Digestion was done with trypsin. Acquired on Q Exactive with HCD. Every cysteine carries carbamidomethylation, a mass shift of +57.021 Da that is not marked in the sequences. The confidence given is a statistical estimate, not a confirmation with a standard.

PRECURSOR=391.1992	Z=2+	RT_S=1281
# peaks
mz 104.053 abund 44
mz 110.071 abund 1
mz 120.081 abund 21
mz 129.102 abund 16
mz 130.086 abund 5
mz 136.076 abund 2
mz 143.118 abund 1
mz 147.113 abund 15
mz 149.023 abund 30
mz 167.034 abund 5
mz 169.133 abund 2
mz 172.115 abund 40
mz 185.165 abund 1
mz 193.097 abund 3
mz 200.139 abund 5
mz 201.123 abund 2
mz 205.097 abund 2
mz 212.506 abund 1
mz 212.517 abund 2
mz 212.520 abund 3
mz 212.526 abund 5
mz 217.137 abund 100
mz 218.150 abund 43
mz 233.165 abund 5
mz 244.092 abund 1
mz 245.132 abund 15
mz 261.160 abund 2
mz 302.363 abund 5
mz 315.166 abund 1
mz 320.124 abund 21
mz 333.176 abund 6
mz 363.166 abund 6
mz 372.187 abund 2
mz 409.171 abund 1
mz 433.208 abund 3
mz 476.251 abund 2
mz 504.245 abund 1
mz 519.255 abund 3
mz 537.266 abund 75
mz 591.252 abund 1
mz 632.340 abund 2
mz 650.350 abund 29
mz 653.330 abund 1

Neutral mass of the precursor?
It is 780.384 Da, since (m/z − 1.00728) × 2 gives that value.

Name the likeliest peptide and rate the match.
{"MLFGDAK": "confident, 99%"}

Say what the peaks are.
imm. M 104.053 | imm. F 120.081 | y1-H2O 129.102 | y1-NH3 130.086 | y1 147.113 | y2-H2O 200.139 | y2-NH3 201.123 | FG internal 205.097 | a2 217.137 | y2 218.150 | LF-CO internal 233.165 | GDA internal 244.092 | b2 245.132 | LF internal 261.160 | y3-H2O 315.166 | FGD internal 320.124 | y3 333.176 | y4-H2O 372.187 | LFGD internal 433.208 | y5-H2O 519.255 | y5 537.266 | y6-H2O 632.340 | y6 650.350